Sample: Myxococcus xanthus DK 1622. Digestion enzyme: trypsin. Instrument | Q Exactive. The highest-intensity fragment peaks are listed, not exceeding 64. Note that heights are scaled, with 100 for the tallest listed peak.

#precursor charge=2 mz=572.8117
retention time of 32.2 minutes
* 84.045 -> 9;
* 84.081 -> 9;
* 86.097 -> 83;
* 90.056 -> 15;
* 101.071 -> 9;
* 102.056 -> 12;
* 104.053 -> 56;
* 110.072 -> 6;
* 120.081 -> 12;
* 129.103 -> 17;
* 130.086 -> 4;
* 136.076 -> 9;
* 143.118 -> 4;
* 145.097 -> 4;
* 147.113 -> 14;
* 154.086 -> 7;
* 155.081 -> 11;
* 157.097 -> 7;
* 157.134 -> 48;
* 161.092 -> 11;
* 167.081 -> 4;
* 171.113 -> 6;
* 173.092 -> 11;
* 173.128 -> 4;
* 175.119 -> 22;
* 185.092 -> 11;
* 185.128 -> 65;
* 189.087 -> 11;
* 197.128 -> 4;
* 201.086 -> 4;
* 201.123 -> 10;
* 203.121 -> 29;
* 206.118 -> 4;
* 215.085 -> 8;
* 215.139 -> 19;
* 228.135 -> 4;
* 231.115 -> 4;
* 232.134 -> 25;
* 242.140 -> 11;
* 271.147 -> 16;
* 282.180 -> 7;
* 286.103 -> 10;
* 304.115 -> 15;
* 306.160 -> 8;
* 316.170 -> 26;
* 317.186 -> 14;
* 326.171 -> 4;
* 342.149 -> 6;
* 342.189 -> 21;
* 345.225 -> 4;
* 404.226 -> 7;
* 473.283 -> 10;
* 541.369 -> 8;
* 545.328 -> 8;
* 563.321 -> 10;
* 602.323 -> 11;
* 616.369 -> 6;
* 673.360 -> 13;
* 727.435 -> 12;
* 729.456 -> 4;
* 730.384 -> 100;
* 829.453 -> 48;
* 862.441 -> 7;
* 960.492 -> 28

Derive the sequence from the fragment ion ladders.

Given a precursor m/z of 572.8117 and a charge of 2+, the neutral mass equals 1143.609 Da.

y series read C-terminus first; origin at water plus a proton (19.018):
y1 175.119: +156.101 = R
y3 345.225: +170.106 = a gap consistent with A + V, or G + L/I
y4 473.283: +128.058 = Q
y5 602.323: +129.040 = E
y6 673.360: +71.037 = A
y7 730.384: +57.024 = G
y8 829.453: +99.069 = V
y9 960.492: +131.039 = M
MH+ minus the last y ion: 184.12 = a gap consistent with A + L/I

With a proton (1.007) as the starting point, the b ladder from the N-terminus reads:
b2 185.128: +184.121 = a gap consistent with A + L/I
b3 316.170: +131.042 = M

So far the sequence reads [gap 184.121]MVGAEQ[gap 170.106]R, with masses in place of the unread parts.

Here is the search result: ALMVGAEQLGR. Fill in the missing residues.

Gap 184.121 -> AL (184.121)
Gap 170.106 -> LG (170.106)
Peptide mass: 1143.607 Da (calculated).

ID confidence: 0.99
Assignments:
730.38 y7
86.10 imm L/I
185.13 b2
104.05 imm M
829.45 y8
157.13 a2
203.12 int(MV-CO)
960.49 y9
316.17 b3
175.12 y1
129.10 int(VG-CO)
673.36 y6
102.06 imm E
173.09 int(AE-CO)
602.32 y5
473.28 y4
101.07 imm Q
84.05 imm E-H2O
157.10 int(VG)
171.11 int(LG)
228.14 int(VGA)
143.12 int(LG-CO)
231.12 int(MV)
201.09 int(AE)
345.23 y3